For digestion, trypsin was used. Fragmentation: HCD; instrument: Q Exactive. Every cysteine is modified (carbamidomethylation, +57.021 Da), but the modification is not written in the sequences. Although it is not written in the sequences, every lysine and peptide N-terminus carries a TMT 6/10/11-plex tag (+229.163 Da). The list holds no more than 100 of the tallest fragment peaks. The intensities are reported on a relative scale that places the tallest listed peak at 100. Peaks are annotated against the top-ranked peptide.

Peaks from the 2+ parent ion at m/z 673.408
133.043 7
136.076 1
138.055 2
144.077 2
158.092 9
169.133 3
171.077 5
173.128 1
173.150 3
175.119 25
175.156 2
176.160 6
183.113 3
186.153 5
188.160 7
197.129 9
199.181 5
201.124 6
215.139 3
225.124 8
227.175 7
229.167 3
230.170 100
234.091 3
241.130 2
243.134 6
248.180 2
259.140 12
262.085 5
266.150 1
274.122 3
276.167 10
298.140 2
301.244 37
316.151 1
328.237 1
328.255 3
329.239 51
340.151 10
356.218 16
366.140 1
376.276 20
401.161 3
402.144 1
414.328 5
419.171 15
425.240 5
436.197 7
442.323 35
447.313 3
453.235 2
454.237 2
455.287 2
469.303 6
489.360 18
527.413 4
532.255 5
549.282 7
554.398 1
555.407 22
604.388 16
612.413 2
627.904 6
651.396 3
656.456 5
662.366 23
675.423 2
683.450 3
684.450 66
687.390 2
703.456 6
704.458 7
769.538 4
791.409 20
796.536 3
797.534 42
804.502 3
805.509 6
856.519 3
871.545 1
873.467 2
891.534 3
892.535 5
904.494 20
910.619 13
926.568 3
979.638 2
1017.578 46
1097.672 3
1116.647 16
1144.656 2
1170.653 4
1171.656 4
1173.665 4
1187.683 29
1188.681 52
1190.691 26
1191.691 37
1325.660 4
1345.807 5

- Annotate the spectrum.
  - 133.043: immonium C(cam)
- 158.092: y1-NH3
- 175.119: y1
- 199.181: internal LI-CO
- 215.139: internal IE-CO
- 225.124: internal IE-H2O
- 227.175: internal LI
- 230.170: intact tag
- 234.091: internal CT-CO
- 243.134: internal IE
- 259.140: y2-NH3
- 262.085: internal CT
- 274.122: internal LC
- 276.167: y2
- 301.244: a1
- 329.239: b1
- 356.218: internal LIE
- 414.328: a2
- 419.171: y3-NH3
- 436.197: y3
- 442.323: b2
- 469.303: internal LIEI
- 527.413: a3
- 532.255: y4-NH3
- 549.282: y4
- 555.407: b3
- 656.456: a4
- 662.366: y5
- 684.450: b4
- 769.538: a5
- 791.409: y6
- 797.534: b5
- 904.494: y7
- 910.619: b6
- 1017.578: y8
- 1345.807: p

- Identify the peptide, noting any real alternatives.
  VLIEILCTR
Chance of being right: 99%
Could also be: -
Further peaks fit a co-eluting peptide: NTLEWCLPVIDAK, 3+, precursor 673.05. Ions: y1 376.276, y2 447.313, y4 675.423, b4 687.390, y6 871.545, b5 873.467, y8 1144.656